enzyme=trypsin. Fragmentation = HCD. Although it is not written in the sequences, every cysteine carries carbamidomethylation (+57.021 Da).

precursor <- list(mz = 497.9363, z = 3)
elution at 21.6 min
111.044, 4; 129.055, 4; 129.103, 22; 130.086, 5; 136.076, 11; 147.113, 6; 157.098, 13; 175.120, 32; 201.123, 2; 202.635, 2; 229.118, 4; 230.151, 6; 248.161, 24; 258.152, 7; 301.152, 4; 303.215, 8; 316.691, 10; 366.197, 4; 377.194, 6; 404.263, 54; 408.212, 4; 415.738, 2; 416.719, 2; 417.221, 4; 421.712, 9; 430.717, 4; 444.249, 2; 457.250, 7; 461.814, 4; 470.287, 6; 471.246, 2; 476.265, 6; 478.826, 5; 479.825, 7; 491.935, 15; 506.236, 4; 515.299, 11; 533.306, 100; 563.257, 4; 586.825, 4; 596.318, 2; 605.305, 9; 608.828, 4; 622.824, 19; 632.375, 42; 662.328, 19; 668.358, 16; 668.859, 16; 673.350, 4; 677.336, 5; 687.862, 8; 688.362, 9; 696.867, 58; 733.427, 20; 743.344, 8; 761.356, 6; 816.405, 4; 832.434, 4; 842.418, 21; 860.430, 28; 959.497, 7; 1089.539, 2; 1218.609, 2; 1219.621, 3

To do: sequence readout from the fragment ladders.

The neutral mass calculated from the precursor m/z 497.9363 and charge 3+ is 1490.787 Da.

Stepping through the y ions from the C-terminus, beginning from water plus a proton (19.018):
y1 175.120: +156.102 = R
y2 303.215: +128.095 = K
y3 404.263: +101.048 = T
y4 533.306: +129.043 = E
y5 632.375: +99.069 = V
y6 733.427: +101.052 = T
Last y ion to MH+: 758.37 = a stretch that the mass alone does not identify

b ladder from the N-terminus, baseline proton = 1.007:
b ion 157.098: +156.091 = tentatively R, or G + V, order unknown
b ion 476.265: +319.167 = tentatively R + Y, order unknown
b ion 605.305: +129.040 = E
b ion 662.328: +57.023 = G
b ion 860.430: +198.102 = tentatively P + T, order unknown
b ion 959.497: +99.067 = V

Joining the ladders at b 662.328 and y 733.427: 97.05 = P

The steps fix {156.091}{319.167}EGPTVETKR, where a mass stands for residues that they leave open.

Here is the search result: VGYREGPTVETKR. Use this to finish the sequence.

156.091 Da is VG, whose residues add up to 156.090.
319.167 Da is YR, whose residues add up to 319.164.
Total: 1490.784 Da calculated, 1490.787 Da from the precursor.

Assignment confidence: high
What each peak is:
129.103	a2
136.076	imm(Y)
157.098	b2
175.120	y1
201.123	internal-TV
202.635	y3++
229.118	internal-VE
230.151	internal-TK
258.152	y4-H2O++
303.215	y2
316.691	y5++
377.194	internal-GYR
404.263	y3
415.738	y7++
421.712	b8-H2O++
430.717	b8++
444.249	y8++
471.246	b9-H2O++
476.265	b4
491.935	parent-H2O+++
506.236	internal-GYRE
515.299	y4-H2O
533.306	y4
586.825	y10++
605.305	b5
632.375	y5
662.328	b6
668.358	y11++
668.859	y11++ isotope
687.862	y12-H2O++
688.362	y12-H2O++ isotope
696.867	y12++
733.427	y6
832.434	a8
842.418	b8-H2O
860.430	b8
959.497	b9